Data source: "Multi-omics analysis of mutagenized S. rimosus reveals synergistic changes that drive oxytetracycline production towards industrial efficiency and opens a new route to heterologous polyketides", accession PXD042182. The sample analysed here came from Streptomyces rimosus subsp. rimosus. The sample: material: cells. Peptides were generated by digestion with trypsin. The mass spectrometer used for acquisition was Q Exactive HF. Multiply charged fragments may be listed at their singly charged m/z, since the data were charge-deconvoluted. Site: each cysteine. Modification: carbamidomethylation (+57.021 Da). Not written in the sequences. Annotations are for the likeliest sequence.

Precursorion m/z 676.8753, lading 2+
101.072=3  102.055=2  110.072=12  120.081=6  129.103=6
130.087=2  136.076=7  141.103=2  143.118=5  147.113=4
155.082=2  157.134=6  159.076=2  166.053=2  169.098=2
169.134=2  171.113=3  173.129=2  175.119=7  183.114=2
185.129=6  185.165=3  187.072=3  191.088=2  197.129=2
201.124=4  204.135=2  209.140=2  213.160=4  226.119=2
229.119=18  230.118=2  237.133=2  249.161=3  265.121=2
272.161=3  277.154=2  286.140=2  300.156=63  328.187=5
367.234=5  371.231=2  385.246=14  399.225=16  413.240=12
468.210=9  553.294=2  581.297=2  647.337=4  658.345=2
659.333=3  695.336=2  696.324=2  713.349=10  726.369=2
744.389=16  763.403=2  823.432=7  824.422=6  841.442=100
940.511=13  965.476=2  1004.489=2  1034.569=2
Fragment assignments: y1 (147.113), y6 (647.337), y7 (744.389), y8 (841.442), y9 (940.511), b2 (229.119), b3 (300.156), b4 (413.240), y1-H2O (129.103), y1-NH3 (130.087), y8-H2O (823.432), y8-NH3 (824.422), a2 (201.124), a3 (272.161), a4 (385.246), int PG (155.082), int AI-CO (157.134), int GT (159.076), int VP-CO (169.134), int AI (185.129), int IV-CO (185.165), int DA (187.072), int VP (197.129), int IV (213.160), int DAIV (399.225), int PPGTD (468.210), int PPGTDL (581.297)
Possible sequences: {"IDAIVPPGTDLNK": "secure, 99%"}
Mods: none | Precursor error: +1.0 ppm | Bond coverage: 7 of 12 | From protein: General stress protein 69 (yhdN6, A0ABY3Z2I5) | Location: 305-317 | Observed mass: 1351.736 Da | Residues the ladder does not order: I1-D2, G8-N12